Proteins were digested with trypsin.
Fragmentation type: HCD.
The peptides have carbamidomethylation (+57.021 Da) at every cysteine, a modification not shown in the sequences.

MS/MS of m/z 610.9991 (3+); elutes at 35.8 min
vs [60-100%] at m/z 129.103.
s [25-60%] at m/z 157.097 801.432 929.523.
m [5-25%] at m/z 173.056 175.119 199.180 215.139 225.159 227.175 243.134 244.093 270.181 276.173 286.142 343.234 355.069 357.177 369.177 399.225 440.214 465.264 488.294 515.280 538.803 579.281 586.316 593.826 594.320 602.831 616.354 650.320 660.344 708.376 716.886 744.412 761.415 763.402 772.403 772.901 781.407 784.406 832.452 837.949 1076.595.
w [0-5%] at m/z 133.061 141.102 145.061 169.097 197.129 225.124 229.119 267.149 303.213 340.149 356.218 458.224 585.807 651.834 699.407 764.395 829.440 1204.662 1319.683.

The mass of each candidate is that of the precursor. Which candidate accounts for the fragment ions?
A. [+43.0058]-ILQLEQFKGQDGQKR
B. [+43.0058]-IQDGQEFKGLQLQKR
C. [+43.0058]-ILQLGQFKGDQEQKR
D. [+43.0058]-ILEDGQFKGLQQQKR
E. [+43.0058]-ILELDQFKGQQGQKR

[+43.0058]-ILELDQFKGQQGQKR, labeled E.

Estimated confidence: secure
Ions assigned: {"175.119": "y1", "303.213": "y2", "488.294": "y4", "616.354": "y5", "744.412": "y6", "801.432": "y7", "929.523": "y8", "465.264": "y8^2+", "1076.595": "y9", "538.803": "y9^2+", "1204.662": "y10", "602.831": "y10^2+", "1319.683": "y11", "660.344": "y11^2+", "716.886": "y12^2+", "781.407": "y13^2+", "837.949": "y14^2+", "157.097": "b1", "270.181": "b2", "399.225": "b3", "784.406": "y7-17", "594.320": "y10-17^2+", "651.834": "y11-17^2+", "708.376": "y12-17^2+", "772.403": "y13-18^2+", "772.901": "y13-17^2+", "829.440": "y14-17^2+", "129.103": "a1", "215.139": "int(LE-28)", "225.124": "int(LE-18)", "229.119": "int(LD)", "243.134": "int(LE)", "244.093": "int(DQ)", "276.173": "int(FK)", "356.218": "int(LEL)", "357.177": "int(LDQ)"}